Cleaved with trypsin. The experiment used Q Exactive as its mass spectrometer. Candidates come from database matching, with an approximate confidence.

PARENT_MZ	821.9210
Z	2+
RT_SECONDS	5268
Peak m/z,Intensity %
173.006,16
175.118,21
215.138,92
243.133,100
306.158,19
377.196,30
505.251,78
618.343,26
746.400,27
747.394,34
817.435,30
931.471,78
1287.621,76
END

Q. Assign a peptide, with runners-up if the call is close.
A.
1. EIINNQNAQIQAMR (99%)

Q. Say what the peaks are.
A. 243.133 [b2]; 215.138 [a2]; 931.471 [y8]; 505.251 [y4]; 1287.621 [y11]; 817.435 [y7]; 377.196 [y3]; 746.400 [y6]; 618.343 [y5]; 175.118 [y1]; 306.158 [y2]

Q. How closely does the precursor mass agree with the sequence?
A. Taking 821.9201 as the calculated m/z, the error equals +1.1 ppm.